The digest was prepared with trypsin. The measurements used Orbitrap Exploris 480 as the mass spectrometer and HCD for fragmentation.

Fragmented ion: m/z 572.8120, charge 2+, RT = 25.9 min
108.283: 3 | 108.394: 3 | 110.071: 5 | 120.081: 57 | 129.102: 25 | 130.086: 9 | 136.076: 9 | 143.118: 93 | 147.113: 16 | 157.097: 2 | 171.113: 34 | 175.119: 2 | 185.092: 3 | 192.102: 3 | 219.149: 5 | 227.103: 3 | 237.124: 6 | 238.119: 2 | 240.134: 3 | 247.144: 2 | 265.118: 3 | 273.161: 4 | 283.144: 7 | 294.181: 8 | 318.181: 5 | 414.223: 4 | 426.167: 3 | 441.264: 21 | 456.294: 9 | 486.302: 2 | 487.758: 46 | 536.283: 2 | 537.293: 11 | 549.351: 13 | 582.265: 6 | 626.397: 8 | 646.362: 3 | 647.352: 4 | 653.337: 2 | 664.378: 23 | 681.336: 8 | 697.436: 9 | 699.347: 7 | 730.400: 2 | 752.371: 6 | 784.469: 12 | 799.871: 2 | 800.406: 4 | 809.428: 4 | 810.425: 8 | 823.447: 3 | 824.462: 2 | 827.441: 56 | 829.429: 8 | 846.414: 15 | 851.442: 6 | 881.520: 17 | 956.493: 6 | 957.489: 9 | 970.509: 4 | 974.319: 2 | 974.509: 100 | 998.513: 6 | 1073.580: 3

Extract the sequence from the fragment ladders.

The precursor sits at m/z 572.8120 with charge 2+, so the neutral mass is 1143.609 Da.

y ladder, read from the C-terminal end, beginning with water plus a proton (19.018):
y1 147.113: +128.095 = K
y2 294.181: +147.068 = F
y4 549.351: +255.170 = possibly R + V
y5 664.378: +115.027 = D
y6 827.441: +163.063 = Y
y7 974.509: +147.068 = F
y8 1073.580: +99.071 = V
Whole peptide (MH+) minus the last y ion: 71.04 = A

In the b series, reading runs from the N-terminus and begins at a proton (1.007):
b2 171.113: +170.106 = possibly A + V, or G + L/I
b3 318.181: +147.068 = F
b(n) 752.371: +434.190 = an unresolved gap
b(n) 851.442: +99.071 = V
b(n) 998.513: +147.071 = F
From the end of the b ladder to the whole peptide (MH+, less water): 128.09 = K

Joining the ladders at b 752.371 and y 549.351: 156.10 = R

Calculated mass 1143.608 Da; matched peptide AVFYDRVFK.

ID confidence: 99%
Peaks accounted for:
120.081 imm(F)
129.102 y1-H2O
130.086 y1-NH3
136.076 imm(Y)
143.118 a2
147.113 y1
171.113 b2
219.149 internal-VF-CO
247.144 internal-VF
294.181 y2
318.181 b3
414.223 y6²⁺
426.167 internal-FYD
487.758 y7²⁺
537.293 y8²⁺
549.351 y4
582.265 internal-FYDR
646.362 y5-H2O
647.352 y5-NH3
664.378 y5
752.371 b6
809.428 y6-H2O
823.447 a7
827.441 y6
851.442 b7
956.493 y7-H2O
957.489 y7-NH3
970.509 a8
974.509 y7
998.513 b8
1073.580 y8
Probably mixed in: YTPSAGLPALR (2+), giving y1 175.119, b2 265.118, y4 456.294, y6 626.397, y7 697.436, y8 784.469, y9 881.520